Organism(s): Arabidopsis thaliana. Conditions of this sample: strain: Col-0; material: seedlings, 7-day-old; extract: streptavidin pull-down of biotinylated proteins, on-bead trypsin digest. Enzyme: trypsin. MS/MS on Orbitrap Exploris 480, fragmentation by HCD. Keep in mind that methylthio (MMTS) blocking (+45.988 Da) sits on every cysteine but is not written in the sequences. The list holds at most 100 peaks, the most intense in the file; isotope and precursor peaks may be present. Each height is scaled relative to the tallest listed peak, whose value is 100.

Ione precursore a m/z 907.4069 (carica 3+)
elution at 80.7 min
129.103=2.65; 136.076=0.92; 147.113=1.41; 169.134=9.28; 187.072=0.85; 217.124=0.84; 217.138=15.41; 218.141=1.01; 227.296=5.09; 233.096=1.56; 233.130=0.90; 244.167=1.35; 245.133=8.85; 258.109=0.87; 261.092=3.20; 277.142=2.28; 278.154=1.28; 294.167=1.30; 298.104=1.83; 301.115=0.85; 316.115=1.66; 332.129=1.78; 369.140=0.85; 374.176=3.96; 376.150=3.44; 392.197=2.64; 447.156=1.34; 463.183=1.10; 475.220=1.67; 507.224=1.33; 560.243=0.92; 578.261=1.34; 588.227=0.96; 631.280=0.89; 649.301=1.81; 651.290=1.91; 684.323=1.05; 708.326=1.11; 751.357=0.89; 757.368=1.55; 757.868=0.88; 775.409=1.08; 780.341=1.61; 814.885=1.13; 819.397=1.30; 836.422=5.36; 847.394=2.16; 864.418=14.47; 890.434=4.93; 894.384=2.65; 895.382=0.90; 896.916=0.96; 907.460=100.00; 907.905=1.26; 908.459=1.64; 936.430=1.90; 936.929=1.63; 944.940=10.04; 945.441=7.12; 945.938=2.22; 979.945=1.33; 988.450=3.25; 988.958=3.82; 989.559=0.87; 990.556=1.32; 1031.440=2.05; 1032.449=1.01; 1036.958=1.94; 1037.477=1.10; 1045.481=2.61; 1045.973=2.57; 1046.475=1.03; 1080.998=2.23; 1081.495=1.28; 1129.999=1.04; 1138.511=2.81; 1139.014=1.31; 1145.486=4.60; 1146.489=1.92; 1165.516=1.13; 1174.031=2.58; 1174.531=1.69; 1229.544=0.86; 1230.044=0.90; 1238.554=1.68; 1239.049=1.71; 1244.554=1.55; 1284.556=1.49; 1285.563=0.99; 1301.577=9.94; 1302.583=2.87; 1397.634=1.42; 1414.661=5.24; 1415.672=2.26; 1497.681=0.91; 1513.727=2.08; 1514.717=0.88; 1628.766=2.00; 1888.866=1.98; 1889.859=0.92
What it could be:
1. IMEADANSPYDVLGVNHNMAADNMK [0.99]
Modifications: none | Formula: C113H178N32O40S3 | Calculated mass: 2719.2040 Da | Precursor error: -1.9 ppm | Share of listed intensity explained: 51% | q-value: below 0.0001 | Observed mass: 2719.199 Da | Order taken from the database: I1-M2, P9-Y10
Identified fragments: 217.138 a2; 944.940 y17++; 1301.577 y12; 245.133 b2; 945.441 y17++ isotope; 1414.661 y13; 1145.486 y10; 374.176 b3; 988.958 y18++ isotope; 376.150 internal PYD; 988.450 y18++; 261.092 internal ME; 1302.583 y12 isotope; 1138.511 y21++; 894.384 y8; 129.103 y1-H2O; 392.197 y3; 1045.481 y19++; 1174.031 y22++; 1415.672 y13 isotope; 1080.998 y20++; 945.938 y17++ 2nd isotope; 1513.727 y14; 1031.440 y9; 1628.766 y15; 1888.866 y17; 1036.958 y19-NH3++; 1146.489 y10 isotope; 651.290 y12++; 936.430 y17-NH3++; 298.104 internal EAD-H2O; 649.301 y6; 332.129 internal MEA; 1239.049 y23++ isotope; 1174.531 y22++ isotope; 1238.554 y23++; 475.220 internal PYDV; 316.115 internal EAD; 936.929 y17-NH3++ isotope; 780.341 y7; 233.096 internal ME-CO; 757.368 y14++; 1244.554 y11; 1284.556 y12-NH3; 1397.634 y13-NH3; 147.113 y1; 578.261 y5; 447.156 internal MEAD; 979.945 y18-NH3++; 507.224 y4; 1139.014 y21++ isotope; 1081.495 y20++ isotope; 278.154 y2; 1165.516 y22-NH3++; 814.885 y15++; 463.183 internal SPYD; 1129.999 y21-NH3++; 218.141 a2 isotope; 1032.449 y9 isotope; 1285.563 y12-NH3 isotope; 136.076 immonium Y; 560.243 b5; 1889.859 y17 isotope; 1230.044 y23-H2O++ isotope; 895.382 y8 isotope; 631.280 b6; 757.868 y14++ isotope; 258.109 internal ADA; 1229.544 y23-H2O++; 301.115 internal DAN; 187.072 internal AD